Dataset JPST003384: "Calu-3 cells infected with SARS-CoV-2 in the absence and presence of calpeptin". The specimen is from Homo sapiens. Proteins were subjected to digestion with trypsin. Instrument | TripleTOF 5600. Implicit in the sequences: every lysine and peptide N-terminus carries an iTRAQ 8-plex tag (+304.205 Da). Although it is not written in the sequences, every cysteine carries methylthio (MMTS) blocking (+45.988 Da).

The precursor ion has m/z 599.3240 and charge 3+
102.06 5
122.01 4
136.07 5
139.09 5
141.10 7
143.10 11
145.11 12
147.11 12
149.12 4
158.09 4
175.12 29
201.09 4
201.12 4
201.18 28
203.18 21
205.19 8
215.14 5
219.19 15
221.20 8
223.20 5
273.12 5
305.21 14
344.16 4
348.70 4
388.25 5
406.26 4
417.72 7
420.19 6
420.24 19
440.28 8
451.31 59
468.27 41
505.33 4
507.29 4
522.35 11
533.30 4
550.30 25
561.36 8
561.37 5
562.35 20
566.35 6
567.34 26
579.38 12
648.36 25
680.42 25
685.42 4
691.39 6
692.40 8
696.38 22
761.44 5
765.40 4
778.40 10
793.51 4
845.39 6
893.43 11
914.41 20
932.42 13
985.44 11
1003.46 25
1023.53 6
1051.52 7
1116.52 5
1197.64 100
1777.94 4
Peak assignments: 451.31: y1 | 579.38: y2 | 680.42: y3 | 793.51: y4 | 468.27: b1 | 567.34: b2 | 696.38: b3 | 845.39: b4 | 932.42: b5 | 1003.46: b6 | 1116.52: b7 | 561.37: y2-H2O | 562.35: y2-NH3 | 388.25: y4-H2O 2+ | 914.41: b5-H2O | 985.44: b6-H2O | 440.28: a1 | 102.06: imm E | 136.07: imm Y | 305.21: intact tag
Plausible peptides: {"YVECSALTQK": "secure"}
Mods: only the fixed ones
Elemental formula: C64[13C]14H130N18[15N]2O23S2
Error: +1.8 ppm
Explained intensity: 40%
Bond coverage: 9 of 9
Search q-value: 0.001
Neutral mass: 1794.950 Da
Residues the ladder does not order: none